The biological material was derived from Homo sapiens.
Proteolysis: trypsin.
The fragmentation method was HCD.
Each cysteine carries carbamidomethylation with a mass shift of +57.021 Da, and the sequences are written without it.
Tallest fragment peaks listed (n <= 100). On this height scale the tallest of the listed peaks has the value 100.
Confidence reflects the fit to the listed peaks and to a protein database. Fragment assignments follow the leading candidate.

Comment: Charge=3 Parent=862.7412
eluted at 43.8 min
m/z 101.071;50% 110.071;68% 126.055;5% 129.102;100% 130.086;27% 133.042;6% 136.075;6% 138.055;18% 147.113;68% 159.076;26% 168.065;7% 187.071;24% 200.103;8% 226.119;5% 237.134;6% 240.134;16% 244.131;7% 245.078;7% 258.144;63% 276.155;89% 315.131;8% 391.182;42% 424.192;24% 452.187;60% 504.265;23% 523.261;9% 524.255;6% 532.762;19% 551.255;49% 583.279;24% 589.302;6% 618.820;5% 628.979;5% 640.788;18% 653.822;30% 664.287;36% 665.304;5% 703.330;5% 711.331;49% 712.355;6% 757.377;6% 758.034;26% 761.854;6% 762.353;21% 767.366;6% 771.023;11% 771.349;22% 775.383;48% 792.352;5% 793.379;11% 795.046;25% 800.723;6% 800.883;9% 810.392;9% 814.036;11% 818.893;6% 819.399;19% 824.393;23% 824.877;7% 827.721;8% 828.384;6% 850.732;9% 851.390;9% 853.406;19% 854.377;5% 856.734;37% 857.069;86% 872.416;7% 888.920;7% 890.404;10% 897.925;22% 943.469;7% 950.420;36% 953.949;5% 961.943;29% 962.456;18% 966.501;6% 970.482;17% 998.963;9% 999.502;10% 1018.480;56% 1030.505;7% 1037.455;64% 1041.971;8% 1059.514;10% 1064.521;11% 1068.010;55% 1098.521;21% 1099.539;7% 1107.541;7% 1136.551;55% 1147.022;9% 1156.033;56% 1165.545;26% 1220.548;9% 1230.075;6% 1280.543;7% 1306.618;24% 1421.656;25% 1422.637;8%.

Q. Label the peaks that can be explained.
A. {"101.071": "imm. Q", "110.071": "imm. H", "129.102": "y1-H2O", "130.086": "y1-NH3", "133.042": "imm. C(cam)", "147.113": "y1", "159.076": "a2", "187.071": "b2", "200.103": "int. AQ", "237.134": "int. HV", "244.131": "int. DK", "245.078": "int. ED", "258.144": "y2-H2O", "276.155": "y2", "315.131": "b3", "391.182": "y3", "424.192": "a4", "452.187": "b4", "504.265": "y4", "523.261": "a5", "524.255": "b9-NH3 2+", "532.762": "b9 2+", "551.255": "b5", "583.279": "y10 2+", "589.302": "b10 2+", "640.788": "y11 2+", "653.822": "b11 2+", "664.287": "y5", "711.331": "b12 2+", "758.034": "y19 3+", "761.854": "y13 2+", "775.383": "b13 2+", "792.352": "y6", "793.379": "b7", "800.723": "y20 3+", "810.392": "b14-NH3 2+", "818.893": "b14 2+", "824.393": "y21 3+", "853.406": "b15-H2O 2+", "856.734": "precursor-H2O 3+", "857.069": "precursor-NH3 3+", "888.920": "b16-H2O 2+", "897.925": "b16 2+", "950.420": "y8", "961.943": "y16 2+", "1018.480": "y17 2+", "1037.455": "y9", "1041.971": "b18 2+", "1059.514": "y18-NH3 2+", "1064.521": "b9", "1068.010": "y18 2+", "1098.521": "b19 2+", "1136.551": "y19 2+", "1147.022": "b20-H2O 2+", "1156.033": "b20 2+", "1165.545": "y10", "1220.548": "b21 2+", "1306.618": "b11", "1421.656": "b12"}

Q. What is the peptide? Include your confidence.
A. DAQHVLERDLEDKSSAQCIDEK, probability 99%